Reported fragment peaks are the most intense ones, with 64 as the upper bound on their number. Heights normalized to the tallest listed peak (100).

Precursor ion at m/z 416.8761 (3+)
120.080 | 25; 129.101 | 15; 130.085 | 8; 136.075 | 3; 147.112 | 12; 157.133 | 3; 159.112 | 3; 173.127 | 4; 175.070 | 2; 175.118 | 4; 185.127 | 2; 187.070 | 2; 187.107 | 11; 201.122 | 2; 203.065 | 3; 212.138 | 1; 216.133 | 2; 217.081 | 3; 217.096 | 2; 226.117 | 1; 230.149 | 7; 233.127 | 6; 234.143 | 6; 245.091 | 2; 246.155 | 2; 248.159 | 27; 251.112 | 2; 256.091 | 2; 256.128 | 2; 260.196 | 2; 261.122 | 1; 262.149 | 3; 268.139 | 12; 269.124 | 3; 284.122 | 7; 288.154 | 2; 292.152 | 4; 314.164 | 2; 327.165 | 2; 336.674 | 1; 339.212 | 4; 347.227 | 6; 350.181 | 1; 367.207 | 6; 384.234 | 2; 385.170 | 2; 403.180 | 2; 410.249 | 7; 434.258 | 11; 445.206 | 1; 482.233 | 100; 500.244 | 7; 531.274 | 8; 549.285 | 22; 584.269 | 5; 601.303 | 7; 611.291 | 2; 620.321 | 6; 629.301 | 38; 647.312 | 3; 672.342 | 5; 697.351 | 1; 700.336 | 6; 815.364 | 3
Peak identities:
mz,ion
482.233,b4
629.301,b5
248.159,y2
120.080,immonium F
549.285,y5
129.101,y1-H2O
268.139,b2
147.112,y1
187.107,int(SV)
434.258,y4
531.274,y5-H2O
130.085,y1-NH3
230.149,y2-H2O
601.303,a5
367.207,b3
620.321,y6
347.227,y3
700.336,b6
672.342,a6
173.127,int(VT-CO)
339.212,a3
815.364,b7
159.112,int(SV-CO)
203.065,int(DS)
403.180,int(DSVT)
201.122,int(VT)
251.112,b2-NH3
611.291,b5-H2O
187.070,int(AD)
288.154,int(SVT)
175.070,int(DS-CO)
350.181,b3-NH3
Best candidate: E(-h2o)RVDFADSVTK
Conf.: moderate, 70%
Could also be: ERVD(-h2o)FADSVTK, very low, 20%
Taxon: Mus musculus; Observed mass: 1247.606 Da

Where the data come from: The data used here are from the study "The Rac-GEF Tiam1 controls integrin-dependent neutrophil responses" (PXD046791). The specimen is from Mus musculus. The sample: material: neutrophils; treatment: fMLP; bait GST-Rac1-G15A; extract: GST-Rac1-G15A pull-down, high-pH reversed-phase fractions. Proteolysis: trypsin. The instrument in this experiment was Orbitrap Fusion Lumos; ions were fragmented by HCD.